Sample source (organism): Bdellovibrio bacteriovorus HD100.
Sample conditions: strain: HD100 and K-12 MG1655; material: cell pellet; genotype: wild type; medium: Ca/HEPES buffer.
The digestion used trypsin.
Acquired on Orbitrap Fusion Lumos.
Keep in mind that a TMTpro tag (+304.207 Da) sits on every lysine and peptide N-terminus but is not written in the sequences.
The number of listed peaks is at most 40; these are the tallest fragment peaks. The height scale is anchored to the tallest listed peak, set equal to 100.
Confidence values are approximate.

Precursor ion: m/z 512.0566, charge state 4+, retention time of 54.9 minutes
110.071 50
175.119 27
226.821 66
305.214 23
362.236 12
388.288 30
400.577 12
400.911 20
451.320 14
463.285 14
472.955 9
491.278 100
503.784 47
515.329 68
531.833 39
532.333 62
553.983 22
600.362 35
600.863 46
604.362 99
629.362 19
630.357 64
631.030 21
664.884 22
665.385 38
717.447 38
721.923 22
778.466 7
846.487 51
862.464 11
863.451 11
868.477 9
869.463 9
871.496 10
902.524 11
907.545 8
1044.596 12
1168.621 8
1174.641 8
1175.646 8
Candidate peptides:
1. GELLEHKDGALVR (high, 99%)
Mods: only the fixed ones; Chemical formula: C78[13C]14H155N21[15N]4O26; Monoisotopic mass: 2044.1926 Da; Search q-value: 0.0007; Measured neutral mass: 2044.197 Da
Interpreted peaks: imm. H 110.071; y1 175.119; whole tag 305.214; b1 362.236; y8^3 400.577; a2 463.285; b2 491.278; y5 515.329; y7^2 531.833; y8^2 600.362; y8^2 isotope 600.863; b3 604.362; y6 630.357; y9^2 664.884; b4 717.447; b5 846.487